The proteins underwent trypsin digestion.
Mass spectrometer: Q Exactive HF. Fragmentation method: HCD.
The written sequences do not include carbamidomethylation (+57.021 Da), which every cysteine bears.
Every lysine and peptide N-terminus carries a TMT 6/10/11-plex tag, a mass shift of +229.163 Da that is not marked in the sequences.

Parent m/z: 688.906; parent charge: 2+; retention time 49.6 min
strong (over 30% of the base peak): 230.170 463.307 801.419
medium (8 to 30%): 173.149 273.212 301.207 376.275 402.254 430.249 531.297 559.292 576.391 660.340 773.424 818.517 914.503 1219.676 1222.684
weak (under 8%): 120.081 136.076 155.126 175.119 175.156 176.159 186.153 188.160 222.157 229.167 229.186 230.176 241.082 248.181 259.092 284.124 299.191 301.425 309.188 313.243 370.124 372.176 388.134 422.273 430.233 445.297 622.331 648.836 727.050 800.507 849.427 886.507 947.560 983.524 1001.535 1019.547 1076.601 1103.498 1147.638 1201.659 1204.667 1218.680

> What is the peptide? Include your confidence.
AEEELLSK - confident

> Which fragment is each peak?
230.170 (intact tag), 241.082 (EE-H2O internal), 259.092 (EE internal), 273.212 (a1), 301.207 (b1), 370.124 (EEE-H2O internal), 372.176 (EEL internal), 376.275 (y1), 388.134 (EEE internal), 402.254 (a2), 430.249 (b2), 445.297 (y2-H2O), 463.307 (y2), 531.297 (a3), 559.292 (b3), 576.391 (y3), 773.424 (a5), 800.507 (y5-H2O), 801.419 (b5), 818.517 (y5), 886.507 (a6), 914.503 (b6), 947.560 (y6), 983.524 (b7-H2O), 1001.535 (b7), 1076.601 (y7)

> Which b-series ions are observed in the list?
b1, b2, b3, b5, b6 and b7.

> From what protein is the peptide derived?
MAP7 domain-containing protein 2 (Map7d2, A2AG50), residues 525 to 532.

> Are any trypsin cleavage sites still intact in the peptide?
Zero.